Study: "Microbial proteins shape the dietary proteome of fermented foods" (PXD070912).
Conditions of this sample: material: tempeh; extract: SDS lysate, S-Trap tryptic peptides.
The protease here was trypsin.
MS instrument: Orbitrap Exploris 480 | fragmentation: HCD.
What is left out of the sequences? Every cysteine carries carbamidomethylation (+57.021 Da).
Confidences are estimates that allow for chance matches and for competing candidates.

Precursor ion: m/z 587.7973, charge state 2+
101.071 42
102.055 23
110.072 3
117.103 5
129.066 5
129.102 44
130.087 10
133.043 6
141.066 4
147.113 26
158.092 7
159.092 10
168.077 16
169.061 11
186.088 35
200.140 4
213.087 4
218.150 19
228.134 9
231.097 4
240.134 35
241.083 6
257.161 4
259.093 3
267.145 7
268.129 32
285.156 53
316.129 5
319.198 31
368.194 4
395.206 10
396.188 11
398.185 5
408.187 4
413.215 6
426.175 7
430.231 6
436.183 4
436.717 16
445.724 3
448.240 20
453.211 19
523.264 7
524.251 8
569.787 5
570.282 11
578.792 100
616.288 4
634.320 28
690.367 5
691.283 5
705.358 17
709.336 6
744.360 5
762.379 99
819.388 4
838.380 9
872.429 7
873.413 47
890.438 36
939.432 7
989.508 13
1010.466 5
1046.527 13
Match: QGVQGAWETAK
P(correct): 99%
Chemical formula: C51H79N15O17
Intensity explained: 88%
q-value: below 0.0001
Interpreted peaks: 101.071 -> a(1), 102.055 -> immonium E, 129.066 -> internal GA, 129.102 -> y(1)-H2O, 130.087 -> y(1)-NH3, 147.113 -> y(1), 158.092 -> a(2), 159.092 -> immonium W, 168.077 -> b(2)-H2O, 169.061 -> b(2)-NH3, 186.088 -> b(2), 200.140 -> y(2)-H2O, 213.087 -> internal ET-H2O, 218.150 -> y(2), 228.134 -> internal VQ, 231.097 -> internal ET, 257.161 -> a(3), 267.145 -> b(3)-H2O, 268.129 -> b(3)-NH3, 285.156 -> b(3), 316.129 -> internal WE, 319.198 -> y(3), 395.206 -> b(4)-H2O, 396.188 -> b(4)-NH3, 413.215 -> b(4), 430.231 -> y(4)-H2O, 436.717 -> y(8)-H2O++, 445.724 -> y(8)++, 448.240 -> y(4), 453.211 -> b(5)-NH3, 523.264 -> b(6)-H2O, 524.251 -> b(6)-NH3, 578.792 -> prec-H2O++, 634.320 -> y(5), 705.358 -> y(6), 709.336 -> b(7)-H2O, 762.379 -> y(7), 838.380 -> b(8)-H2O, 872.429 -> y(8)-H2O, 873.413 -> y(8)-NH3, 890.438 -> y(8), 939.432 -> b(9)-H2O, 989.508 -> y(9), 1010.466 -> b(10)-H2O, 1046.527 -> y(10)